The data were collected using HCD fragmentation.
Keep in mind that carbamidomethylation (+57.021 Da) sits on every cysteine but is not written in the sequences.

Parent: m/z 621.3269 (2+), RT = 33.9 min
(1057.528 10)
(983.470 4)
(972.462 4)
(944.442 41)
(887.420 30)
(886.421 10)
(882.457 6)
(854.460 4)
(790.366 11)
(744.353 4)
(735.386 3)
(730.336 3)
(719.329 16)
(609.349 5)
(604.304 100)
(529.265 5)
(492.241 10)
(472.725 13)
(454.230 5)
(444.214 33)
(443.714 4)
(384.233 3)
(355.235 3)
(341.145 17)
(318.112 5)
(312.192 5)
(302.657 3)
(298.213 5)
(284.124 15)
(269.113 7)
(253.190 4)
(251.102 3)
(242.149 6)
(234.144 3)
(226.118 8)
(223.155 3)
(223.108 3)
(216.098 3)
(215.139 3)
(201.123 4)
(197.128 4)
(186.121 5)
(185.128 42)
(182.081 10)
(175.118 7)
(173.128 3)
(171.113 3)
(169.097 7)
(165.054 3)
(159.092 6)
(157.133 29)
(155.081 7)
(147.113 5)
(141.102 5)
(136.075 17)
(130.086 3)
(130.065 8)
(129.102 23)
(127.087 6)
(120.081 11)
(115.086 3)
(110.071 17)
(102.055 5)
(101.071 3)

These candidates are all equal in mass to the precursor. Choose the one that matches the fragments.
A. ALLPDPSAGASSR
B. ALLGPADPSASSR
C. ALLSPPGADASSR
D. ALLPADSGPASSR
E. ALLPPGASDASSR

B. b and y ion matches: 7 for A, 14 for B, 7 for C, 7 for D and 7 for E.

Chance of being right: 99%
Ion assignments:
  127.087 int(GP-28)
  141.102 int(PA-28)
  155.081 int(GP)
  157.133 a2
  169.097 int(PA)
  171.113 int(LG)
  175.118 y1
  185.128 b2
  226.118 int(GPA)
  284.124 int(PAD)
  298.213 b3
  302.657 y6^2+
  341.145 int(GPAD)
  355.235 b4
  444.214 y9^2+
  472.725 y10^2+
  529.265 y11^2+
  604.304 y6
  719.329 y7
  790.366 y8
  887.420 y9
  944.442 y10
  1057.528 y11